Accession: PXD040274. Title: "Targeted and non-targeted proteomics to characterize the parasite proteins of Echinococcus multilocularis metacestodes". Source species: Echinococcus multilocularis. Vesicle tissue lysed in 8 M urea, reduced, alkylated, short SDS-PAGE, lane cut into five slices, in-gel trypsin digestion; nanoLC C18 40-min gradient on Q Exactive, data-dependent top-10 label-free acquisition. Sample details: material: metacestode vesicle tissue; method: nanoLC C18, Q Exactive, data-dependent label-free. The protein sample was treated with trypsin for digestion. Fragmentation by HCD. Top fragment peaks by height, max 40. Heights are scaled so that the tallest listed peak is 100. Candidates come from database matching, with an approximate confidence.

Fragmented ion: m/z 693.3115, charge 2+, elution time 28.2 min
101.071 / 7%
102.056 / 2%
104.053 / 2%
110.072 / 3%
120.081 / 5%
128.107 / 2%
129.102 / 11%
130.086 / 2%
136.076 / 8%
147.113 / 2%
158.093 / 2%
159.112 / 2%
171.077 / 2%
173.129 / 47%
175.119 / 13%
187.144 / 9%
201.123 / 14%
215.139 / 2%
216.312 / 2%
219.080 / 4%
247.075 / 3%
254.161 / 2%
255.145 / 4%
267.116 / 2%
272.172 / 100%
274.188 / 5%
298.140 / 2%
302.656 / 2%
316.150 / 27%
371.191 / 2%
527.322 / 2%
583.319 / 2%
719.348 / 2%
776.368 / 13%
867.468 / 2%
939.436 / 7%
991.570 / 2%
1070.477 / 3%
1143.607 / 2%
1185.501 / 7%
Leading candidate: TVDMYGGQFDPR
Conf.: very strong
Mods: none
Formula: C60H88N16O20S
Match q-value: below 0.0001
Species: Echinococcus multilocularis
Neutral mass: 1384.608 Da
Order taken from the database: T1-V2, G7-D10
Peak identities: {"175.12": "y1", "272.17": "y2", "719.35": "y6", "776.37": "y7", "939.44": "y8", "1070.48": "y9", "1185.50": "y10", "201.12": "b2", "316.15": "b3", "158.09": "y1-NH3", "254.16": "y2-H2O", "255.15": "y2-NH3", "298.14": "b3-H2O", "173.13": "a2", "219.08": "internal-DM-CO", "247.08": "internal-DM", "101.07": "immonium Q", "104.05": "immonium M", "120.08": "immonium F", "136.08": "immonium Y"}